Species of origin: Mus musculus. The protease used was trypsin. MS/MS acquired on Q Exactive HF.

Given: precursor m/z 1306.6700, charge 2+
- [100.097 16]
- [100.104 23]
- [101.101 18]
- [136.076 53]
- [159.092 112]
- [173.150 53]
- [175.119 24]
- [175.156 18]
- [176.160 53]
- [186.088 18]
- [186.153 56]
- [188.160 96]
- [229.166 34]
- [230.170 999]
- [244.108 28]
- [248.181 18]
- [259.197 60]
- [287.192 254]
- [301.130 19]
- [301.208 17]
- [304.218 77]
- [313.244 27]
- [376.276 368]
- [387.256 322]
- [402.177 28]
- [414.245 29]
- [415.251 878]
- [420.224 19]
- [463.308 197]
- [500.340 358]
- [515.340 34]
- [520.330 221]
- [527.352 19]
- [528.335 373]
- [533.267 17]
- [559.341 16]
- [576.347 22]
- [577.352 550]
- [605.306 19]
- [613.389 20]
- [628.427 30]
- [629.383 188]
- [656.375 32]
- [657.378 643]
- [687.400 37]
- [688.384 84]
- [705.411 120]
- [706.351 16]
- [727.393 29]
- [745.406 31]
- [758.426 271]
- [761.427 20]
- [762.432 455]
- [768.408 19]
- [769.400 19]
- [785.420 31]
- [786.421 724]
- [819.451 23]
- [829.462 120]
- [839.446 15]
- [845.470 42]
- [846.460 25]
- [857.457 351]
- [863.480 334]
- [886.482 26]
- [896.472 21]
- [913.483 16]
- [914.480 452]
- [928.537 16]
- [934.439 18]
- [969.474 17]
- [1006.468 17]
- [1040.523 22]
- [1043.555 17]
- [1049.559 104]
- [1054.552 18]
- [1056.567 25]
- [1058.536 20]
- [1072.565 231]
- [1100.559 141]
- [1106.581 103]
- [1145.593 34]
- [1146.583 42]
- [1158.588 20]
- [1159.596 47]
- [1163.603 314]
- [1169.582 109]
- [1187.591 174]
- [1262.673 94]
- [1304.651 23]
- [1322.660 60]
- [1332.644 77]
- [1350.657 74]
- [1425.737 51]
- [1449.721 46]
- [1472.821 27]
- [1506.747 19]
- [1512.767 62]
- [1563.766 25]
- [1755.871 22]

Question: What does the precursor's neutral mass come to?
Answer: The calculation (m/z − 1.00728) × 2 returns 2611.325 Da.

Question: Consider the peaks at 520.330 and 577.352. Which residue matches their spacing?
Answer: The interval measures 57.022 and matches glycine (G), residue mass 57.021.

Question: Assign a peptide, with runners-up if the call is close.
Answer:
1) (tmt)-GQIEEAGWSYVGGWTGQGGSK(tmt) (0.99)

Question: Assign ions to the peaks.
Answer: 376.276: y(1), 463.308: y(2), 520.330: y(3), 577.352: y(4), 705.411: y(5), 762.432: y(6), 863.480: y(7), 1049.559: y(8), 1106.581: y(9), 1163.603: y(10), 1262.673: y(11), 1425.737: y(12), 1512.767: y(13), 1755.871: y(15), 287.192: b(1), 415.251: b(2), 528.335: b(3), 657.378: b(4), 786.421: b(5), 857.457: b(6), 914.480: b(7), 1100.559: b(8), 1187.591: b(9), 1350.657: b(10), 1449.721: b(11), 1506.747: b(12), 1563.766: b(13), 559.341: y(4)-H2O, 687.400: y(5)-H2O, 688.384: y(5)-NH3, 745.406: y(6)-NH3, 845.470: y(7)-H2O, 846.460: y(7)-NH3, 1145.593: y(10)-H2O, 1146.583: y(10)-NH3, 969.474: y(17)-H2O++, 768.408: b(5)-H2O, 769.400: b(5)-NH3, 839.446: b(6)-H2O, 896.472: b(7)-H2O, 1169.582: b(9)-H2O, 1332.644: b(10)-H2O, 259.197: a(1), 387.256: a(2), 500.340: a(3), 629.383: a(4), 758.426: a(5), 829.462: a(6), 886.482: a(7), 1072.565: a(8), 1159.596: a(9), 1322.660: a(10), 186.088: int. GQ, 244.108: int. GW, 301.130: int. GGW, 402.177: int. AGWS, 136.076: imm. Y, 159.092: imm. W, 230.170: whole tag

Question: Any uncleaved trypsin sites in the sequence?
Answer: It has none.

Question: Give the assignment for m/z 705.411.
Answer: m/z 705.411 represents y(5), namely the last 5 residues (QGGSK), charge 1+.

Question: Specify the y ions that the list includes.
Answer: y1, y2, y3, y4, y5, y6, y7, y8, y9, y10, y11, y12, y13 and y15.

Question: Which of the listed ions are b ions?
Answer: b1, b2, b3, b4, b5, b6, b7, b8, b9, b10, b11, b12 and b13.